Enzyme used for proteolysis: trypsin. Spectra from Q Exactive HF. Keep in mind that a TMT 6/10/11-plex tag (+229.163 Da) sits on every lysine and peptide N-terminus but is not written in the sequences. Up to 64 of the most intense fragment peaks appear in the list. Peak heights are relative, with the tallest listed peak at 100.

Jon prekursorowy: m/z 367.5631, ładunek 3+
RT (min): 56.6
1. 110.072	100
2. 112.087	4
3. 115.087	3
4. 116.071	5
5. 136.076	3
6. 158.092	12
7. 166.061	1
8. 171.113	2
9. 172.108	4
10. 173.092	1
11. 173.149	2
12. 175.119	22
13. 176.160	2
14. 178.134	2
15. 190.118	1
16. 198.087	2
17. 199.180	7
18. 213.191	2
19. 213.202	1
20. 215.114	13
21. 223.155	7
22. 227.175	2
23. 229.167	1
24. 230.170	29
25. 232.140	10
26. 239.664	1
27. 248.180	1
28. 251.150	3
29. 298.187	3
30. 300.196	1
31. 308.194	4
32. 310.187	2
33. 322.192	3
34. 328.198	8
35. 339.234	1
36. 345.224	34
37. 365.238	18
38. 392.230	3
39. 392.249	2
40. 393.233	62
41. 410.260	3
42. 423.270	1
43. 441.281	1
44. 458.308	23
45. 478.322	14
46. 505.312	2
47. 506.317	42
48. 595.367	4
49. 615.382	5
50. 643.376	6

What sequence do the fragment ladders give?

The neutral mass is 1099.667 Da for the 3+ precursor at m/z 367.5631.

Starting from water plus a proton (19.018), the y series reads from the C-terminus:
y1 175.119: +156.101 = R
y2 232.140: +57.021 = G
y3 345.224: +113.084 = L/I
y4 458.308: +113.084 = L/I
y5 595.367: +137.059 = H
From the end of the y ladder to the whole peptide (MH+): 505.31 = a gap consistent with L/I + Y, after taking off the terminal +229.16

b ions: N-terminus first, starting mass one proton (1.007):
b1 393.233: +392.226 = Y with the terminal +229.16
b2 506.317: +113.084 = L/I
b3 643.376: +137.059 = H

The match is YIHILGR (calculated mass 1099.671 Da). Telling L from I takes more than these masses.

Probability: 0.99
Ion assignments: {"y1": 175.119, "y2": 232.140, "y3": 345.224, "y4": 458.308, "y5": 595.367, "y5++": 298.187, "b1": 393.233, "b2": 506.317, "b3": 643.376, "b3++": 322.192, "y1-NH3": 158.092, "y2-NH3": 215.114, "y3-NH3": 328.198, "y4-NH3": 441.281, "a1": 365.238, "a2": 478.322, "a3": 615.382, "internal LG": 171.113, "internal IL-CO": 199.180, "internal IH-CO": 223.155, "internal IL": 227.175, "internal IH": 251.150, "Imm-H": 110.072, "Imm-R-NH3": 112.087, "Imm-Y": 136.076, "tag ion": 230.170}